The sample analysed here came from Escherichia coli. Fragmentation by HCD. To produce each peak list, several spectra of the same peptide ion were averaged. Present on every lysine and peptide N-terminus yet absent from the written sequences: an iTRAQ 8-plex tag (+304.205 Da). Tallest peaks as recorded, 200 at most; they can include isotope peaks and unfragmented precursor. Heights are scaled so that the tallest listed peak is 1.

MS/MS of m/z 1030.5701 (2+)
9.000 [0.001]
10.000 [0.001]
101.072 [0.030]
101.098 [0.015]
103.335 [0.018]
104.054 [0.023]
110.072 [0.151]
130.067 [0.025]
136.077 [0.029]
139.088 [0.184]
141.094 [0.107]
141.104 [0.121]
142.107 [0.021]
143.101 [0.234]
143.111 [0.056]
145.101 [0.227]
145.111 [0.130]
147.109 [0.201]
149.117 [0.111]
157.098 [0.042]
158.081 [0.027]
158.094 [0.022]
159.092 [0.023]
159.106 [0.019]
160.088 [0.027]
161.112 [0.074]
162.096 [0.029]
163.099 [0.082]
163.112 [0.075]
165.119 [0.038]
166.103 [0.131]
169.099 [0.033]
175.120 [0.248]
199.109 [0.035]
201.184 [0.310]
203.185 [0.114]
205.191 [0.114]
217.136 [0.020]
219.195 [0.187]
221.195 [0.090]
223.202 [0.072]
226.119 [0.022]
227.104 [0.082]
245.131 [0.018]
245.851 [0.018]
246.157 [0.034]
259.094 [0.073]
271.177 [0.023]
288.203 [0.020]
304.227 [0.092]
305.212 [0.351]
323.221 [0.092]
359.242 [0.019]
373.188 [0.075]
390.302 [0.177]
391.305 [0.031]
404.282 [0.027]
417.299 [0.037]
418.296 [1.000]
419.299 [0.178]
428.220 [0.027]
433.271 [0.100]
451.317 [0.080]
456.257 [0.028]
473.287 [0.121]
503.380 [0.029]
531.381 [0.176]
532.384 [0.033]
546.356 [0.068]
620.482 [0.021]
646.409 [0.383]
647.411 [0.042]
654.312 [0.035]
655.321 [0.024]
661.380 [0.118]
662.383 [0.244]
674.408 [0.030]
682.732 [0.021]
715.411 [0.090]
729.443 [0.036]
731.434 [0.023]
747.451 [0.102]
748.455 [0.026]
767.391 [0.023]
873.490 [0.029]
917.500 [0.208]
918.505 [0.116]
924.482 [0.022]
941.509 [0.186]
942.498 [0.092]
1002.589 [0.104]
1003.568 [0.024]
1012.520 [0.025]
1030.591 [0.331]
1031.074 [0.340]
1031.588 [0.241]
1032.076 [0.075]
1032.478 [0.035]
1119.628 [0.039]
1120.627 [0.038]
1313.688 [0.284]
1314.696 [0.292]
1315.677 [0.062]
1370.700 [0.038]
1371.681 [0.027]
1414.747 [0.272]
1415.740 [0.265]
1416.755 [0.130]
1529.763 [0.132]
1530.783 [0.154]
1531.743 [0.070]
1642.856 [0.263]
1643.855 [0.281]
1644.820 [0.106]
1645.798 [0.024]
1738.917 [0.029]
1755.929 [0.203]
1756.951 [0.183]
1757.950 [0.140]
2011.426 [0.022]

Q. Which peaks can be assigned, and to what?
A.
175.120 y1 +R
288.203 y2 +I
359.242 y3 +A
473.287 y4 +N
715.411 y6 +LE
941.509 y8 +PE
1313.688 y11 +PFQ
1414.747 y12 +T
1529.763 y13 +D
1642.856 y14 +I
418.296 b1 +I
531.381 b2 +I
646.409 b3 +D
747.451 b4 +T
1119.628 b7 +PFQ
158.094 y1-NH3
271.177 y2-NH3
456.257 y4-NH3
924.482 y8-NH3
729.443 b4-H2O
1755.929 b13-NH3
390.302 a1
503.380 a2
373.188 internal PFQ
428.220 internal LENA
654.312 internal PELENA
101.072 imm. Q
305.212 cleaved tag
391.305 a1 iso1
419.299 b1 iso1
532.384 b2 iso1
647.411 b3 iso1
655.321 internal PELENA iso1
748.455 b4 iso1
942.498 y8 iso1
1120.627 b7 iso1
1314.696 y11 iso1
1415.740 y12 iso1
1416.755 y12 iso2
1530.783 y13 iso1
1643.855 y14 iso1
1756.951 b13-NH3 iso1
1757.950 b13-NH3 iso2

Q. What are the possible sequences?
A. IIDTPFQPELENAIR (very strong, 99%)